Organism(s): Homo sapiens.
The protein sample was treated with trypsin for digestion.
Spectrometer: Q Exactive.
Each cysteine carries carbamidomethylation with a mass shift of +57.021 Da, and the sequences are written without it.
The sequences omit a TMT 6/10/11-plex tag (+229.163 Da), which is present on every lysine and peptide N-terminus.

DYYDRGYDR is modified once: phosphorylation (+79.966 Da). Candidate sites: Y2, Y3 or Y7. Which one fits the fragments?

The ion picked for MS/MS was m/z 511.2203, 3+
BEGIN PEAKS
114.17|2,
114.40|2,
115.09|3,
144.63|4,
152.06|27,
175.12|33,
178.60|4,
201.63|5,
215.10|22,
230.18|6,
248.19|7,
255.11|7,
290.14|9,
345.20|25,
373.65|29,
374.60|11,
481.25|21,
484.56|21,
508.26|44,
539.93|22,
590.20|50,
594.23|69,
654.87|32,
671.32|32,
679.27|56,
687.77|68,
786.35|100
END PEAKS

Placement on Y7 fits y(4) at 590.20, b(3) at 671.32 and b(4) at 786.35; placement on Y3 does not. Checked against b(2) at 508.26, y(4) at 590.20 and b(4) at 786.35: Y7 fits, no fit for Y2. DYYDRGY[Phospho]DR, with Y7 as the site.

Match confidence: 99%
Annotated peaks:
| m/z | ion |
|---|---|
| 175.12 | y(1) |
| 290.14 | y(2) |
| 345.20 | b(1) |
| 373.65 | y(5)^2+ |
| 508.26 | b(2) |
| 590.20 | y(4) |
| 594.23 | y(8)^2+ |
| 671.32 | b(3) |
| 679.27 | b(8)^2+ |
| 786.35 | b(4) |